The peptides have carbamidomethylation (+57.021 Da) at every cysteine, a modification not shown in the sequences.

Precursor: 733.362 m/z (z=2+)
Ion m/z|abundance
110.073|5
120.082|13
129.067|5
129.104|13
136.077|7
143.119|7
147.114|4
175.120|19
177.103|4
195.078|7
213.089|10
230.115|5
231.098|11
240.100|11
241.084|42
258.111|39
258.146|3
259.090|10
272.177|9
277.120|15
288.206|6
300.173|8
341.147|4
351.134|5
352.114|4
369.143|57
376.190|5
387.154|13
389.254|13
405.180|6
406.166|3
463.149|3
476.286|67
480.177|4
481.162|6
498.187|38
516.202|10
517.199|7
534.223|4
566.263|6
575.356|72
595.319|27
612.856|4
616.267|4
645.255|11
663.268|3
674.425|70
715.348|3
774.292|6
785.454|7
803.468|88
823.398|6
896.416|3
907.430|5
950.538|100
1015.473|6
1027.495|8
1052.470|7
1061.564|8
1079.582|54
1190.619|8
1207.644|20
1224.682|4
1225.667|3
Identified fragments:
- y1, 175.12
- y2, 288.21
- y3, 389.25
- y4, 476.29
- y5, 575.36
- y6, 674.43
- y7, 803.47
- y8, 950.54
- y9, 1079.58
- y10, 1207.64
- b3, 387.15
- b4, 516.20
- b5, 663.27
- y7-H2O, 785.45
- y9-H2O, 1061.56
- y10-NH3, 1190.62
- y10-H2O++, 595.32
- b2-H2O, 241.08
- b3-H2O, 369.14
- b4-H2O, 498.19
- b5-H2O, 645.26
- a2, 231.10
- EQ-CO internal, 230.12
- EQ-H2O internal, 240.10
- EQ internal, 258.11
- EF internal, 277.12
- FEV internal, 376.19
- QEF internal, 405.18
- EFE internal, 406.17
- EQEF internal, 534.22
- immonium F, 120.08
Peptide call: EEQEFEVVSTLR (prob. 0.99)
PTMs: none
Molecular formula: C63H100N16O24
Protein: Platelet-derived growth factor receptor beta (PDGFRB, P09619)
Position in protein: 485-496
Taxon: Homo sapiens

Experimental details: Source organism: Homo sapiens. Ion dissociation was performed by HCD.